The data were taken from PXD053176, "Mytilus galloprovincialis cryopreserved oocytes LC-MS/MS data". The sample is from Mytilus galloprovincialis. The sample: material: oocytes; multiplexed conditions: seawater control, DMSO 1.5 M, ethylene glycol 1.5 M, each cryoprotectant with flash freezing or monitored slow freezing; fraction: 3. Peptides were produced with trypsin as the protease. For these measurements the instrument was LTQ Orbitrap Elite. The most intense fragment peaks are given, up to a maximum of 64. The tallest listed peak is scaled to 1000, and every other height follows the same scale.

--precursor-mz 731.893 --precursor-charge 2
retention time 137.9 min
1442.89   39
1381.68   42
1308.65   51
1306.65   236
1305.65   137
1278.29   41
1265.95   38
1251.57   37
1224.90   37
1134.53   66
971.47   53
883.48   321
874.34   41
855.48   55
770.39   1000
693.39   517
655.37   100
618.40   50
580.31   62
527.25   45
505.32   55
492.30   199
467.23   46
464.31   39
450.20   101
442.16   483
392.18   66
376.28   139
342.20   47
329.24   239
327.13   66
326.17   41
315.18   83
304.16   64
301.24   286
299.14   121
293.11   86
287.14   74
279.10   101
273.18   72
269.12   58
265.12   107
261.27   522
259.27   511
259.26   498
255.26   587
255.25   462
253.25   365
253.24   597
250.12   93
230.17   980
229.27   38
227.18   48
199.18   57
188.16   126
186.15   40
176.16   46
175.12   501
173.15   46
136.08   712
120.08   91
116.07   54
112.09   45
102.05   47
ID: [TMT6plex]-VYYDLIYER [99%]
Theoretical neutral mass: 1461.7707 Da; Bond coverage: 8 of 8; Species: Mytilus galloprovincialis; Precursor neutral mass: 1461.771 Da; Residues whose order the peaks leave open: none
Fragment ions:
1442.89   39 "?"
1381.68   42 "?"
1308.65   51 "?"
1306.65   236 "?"
1305.65   137 "?"
1278.29   41 "?"
1265.95   38 "?"
1251.57   37 "?"
1224.90   37 "?"
1134.53   66 "?"
971.47   53 "?"
883.48   321 "b5"
874.34   41 "?"
855.48   55 "a5"
770.39   1000 "b4"
693.39   517 "y5"
655.37   100 "b3"
618.40   50 "?"
580.31   62 "y4"
527.25   45 "?"
505.32   55 "?"
492.30   199 "b2"
467.23   46 "y3"
464.31   39 "a2"
450.20   101 "y3-NH3"
442.16   483 "internal YYD"
392.18   66 "internal YDL"
376.28   139 "?"
342.20   47 "internal DLI"
329.24   239 "b1"
327.13   66 "?"
326.17   41 "?"
315.18   83 "?"
304.16   64 "y2"
301.24   286 "a1"
299.14   121 "?"
293.11   86 "?"
287.14   74 "y2-NH3"
279.10   101 "?"
273.18   72 "?"
269.12   58 "?"
265.12   107 "?"
261.27   522 "?"
259.27   511 "?"
259.26   498 "?"
255.26   587 "?"
255.25   462 "?"
253.25   365 "?"
253.24   597 "?"
250.12   93 "?"
230.17   980 "intact tag"
229.27   38 "?"
227.18   48 "?"
199.18   57 "?"
188.16   126 "?"
186.15   40 "?"
176.16   46 "?"
175.12   501 "y1"
173.15   46 "?"
136.08   712 "imm Y"
120.08   91 "?"
116.07   54 "?"
112.09   45 "imm R-NH3"
102.05   47 "imm E"